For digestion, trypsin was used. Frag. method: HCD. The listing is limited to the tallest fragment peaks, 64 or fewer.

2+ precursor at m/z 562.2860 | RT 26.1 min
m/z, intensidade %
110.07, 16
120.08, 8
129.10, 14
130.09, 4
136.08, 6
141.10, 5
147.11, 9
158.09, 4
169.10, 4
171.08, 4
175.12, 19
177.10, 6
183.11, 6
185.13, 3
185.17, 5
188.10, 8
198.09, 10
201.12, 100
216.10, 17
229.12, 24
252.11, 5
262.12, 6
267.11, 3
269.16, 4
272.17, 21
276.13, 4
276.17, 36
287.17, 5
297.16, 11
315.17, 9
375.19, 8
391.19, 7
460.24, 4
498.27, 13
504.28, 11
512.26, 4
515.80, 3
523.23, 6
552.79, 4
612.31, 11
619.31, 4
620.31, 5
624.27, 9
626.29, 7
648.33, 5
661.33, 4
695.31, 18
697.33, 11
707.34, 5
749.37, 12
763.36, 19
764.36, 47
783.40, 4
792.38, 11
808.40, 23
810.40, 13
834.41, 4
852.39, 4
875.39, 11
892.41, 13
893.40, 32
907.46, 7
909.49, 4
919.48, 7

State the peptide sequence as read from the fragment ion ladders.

Precursor record: m/z 562.2860 | charge 2+ | neutral mass 1122.557 Da.

y series from the C-terminal end, starting value H2O + H+ (19.018):
y1 175.12: +156.10 = R
y2 272.17: +97.05 = P
y4 498.27: +226.10 = a gap that could be E + P
y5 612.31: +114.04 = N
y6 749.37: +137.06 = H
y8 919.48: +170.11 = a gap that could be A + V, or G + L/I
Between the last y ion and the whole peptide (MH+): 204.08 = a gap that could be F + G

b-ion ladder, read starting at the N-terminus, from a single proton (1.007):
b? 262.12: +261.11 = a gap that could be F + N
b? 512.26: +250.14 = a gap that could be H + L/I
b? 852.39: +340.13 = an unread stretch
How far from the last b ion to MH+ minus water? 253.16 = a gap that could be P + R

Given the precursor mass, the b ion at 262.12 and the y ion at 919.48 break bonds that are 57.03 apart: G
Given the precursor mass, the b ion at 262.12 and the y ion at 749.37 break bonds that are 113.08 apart: L/I

Combined: <gap 204.08>GLHN<gap 226.10>PR. These steps give only the mass of each gap. I and L are not distinguished.

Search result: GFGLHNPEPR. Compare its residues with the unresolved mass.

204.08 = GF (calculated 204.090)
226.10 = PE (calculated 226.095)
Peptide mass: 1122.557 Da (calculated).

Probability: 99%
Labelled peaks: 110.07 immonium H; 120.08 immonium F; 158.09 y(1)-NH3; 175.12 y(1); 177.10 a(2); 262.12 b(3); 272.17 y(2); 375.19 y(6)++; 460.24 y(8)++; 498.27 y(4); 512.26 b(5); 612.31 y(5); 749.37 y(6); 852.39 b(8); 919.48 y(8)
Probably mixed in: DLEGSDIDTR, charge 2, m/z 560.76; its peaks: 229.12 b(2); 276.17 y(2); 391.19 y(3); 504.28 y(4); 619.31 y(5); 763.36 y(7); 892.41 y(8)